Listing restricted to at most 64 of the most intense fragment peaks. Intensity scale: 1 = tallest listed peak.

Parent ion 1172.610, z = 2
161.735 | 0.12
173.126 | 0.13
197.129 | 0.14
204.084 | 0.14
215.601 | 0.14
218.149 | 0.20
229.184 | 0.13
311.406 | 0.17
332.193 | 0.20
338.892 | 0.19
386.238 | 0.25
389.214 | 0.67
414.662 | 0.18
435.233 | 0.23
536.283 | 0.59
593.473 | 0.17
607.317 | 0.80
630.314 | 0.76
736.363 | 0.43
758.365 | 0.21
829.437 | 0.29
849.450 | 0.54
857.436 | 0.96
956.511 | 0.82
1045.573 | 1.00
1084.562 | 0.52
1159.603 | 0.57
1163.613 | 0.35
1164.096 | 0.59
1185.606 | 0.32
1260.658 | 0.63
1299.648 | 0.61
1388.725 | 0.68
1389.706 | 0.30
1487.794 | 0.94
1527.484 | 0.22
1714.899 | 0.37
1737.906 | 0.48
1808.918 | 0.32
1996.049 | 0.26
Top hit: KGSLEDQVVQTNPVLEAFGNAK
Probability correct: 0.99
PTMs: none | Calculated mass: 2343.2070 Da | Intensity explained: 86% | Protein match: Myosin heavy chain, muscle-like isoform X2 (LOC103524328, A0A3Q0JLG5) | Protein's organism: Diaphorina citri | Neutral mass: 2343.205 Da | Order not shown by the fragments: K1-L4, E5-D6, P13-V14, A21-K22
Labelled peaks:
161.735 | 0.12 none
173.126 | 0.13 none
197.129 | 0.14 internal PV
204.084 | 0.14 none
215.601 | 0.14 none
218.149 | 0.20 y2
229.184 | 0.13 none
311.406 | 0.17 none
332.193 | 0.20 y3
338.892 | 0.19 none
386.238 | 0.25 b4
389.214 | 0.67 y4
414.662 | 0.18 none
435.233 | 0.23 none
536.283 | 0.59 y5
593.473 | 0.17 none
607.317 | 0.80 y6
630.314 | 0.76 b6
736.363 | 0.43 y7
758.365 | 0.21 b7
829.437 | 0.29 a8
849.450 | 0.54 y8
857.436 | 0.96 b8
956.511 | 0.82 b9
1045.573 | 1.00 y10
1084.562 | 0.52 b10
1159.603 | 0.57 y11
1163.613 | 0.35 p-H2O++
1164.096 | 0.59 p-NH3++
1185.606 | 0.32 b11
1260.658 | 0.63 y12
1299.648 | 0.61 b12
1388.725 | 0.68 y13
1389.706 | 0.30 none
1487.794 | 0.94 y14
1527.484 | 0.22 none
1714.899 | 0.37 y16
1737.906 | 0.48 b16
1808.918 | 0.32 b17
1996.049 | 0.26 none

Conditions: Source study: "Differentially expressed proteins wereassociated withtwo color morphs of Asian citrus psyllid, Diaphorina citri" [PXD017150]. Organism(s): Diaphorina citri. Digestion enzyme: trypsin. What were the spectra measured on? Q Exactive.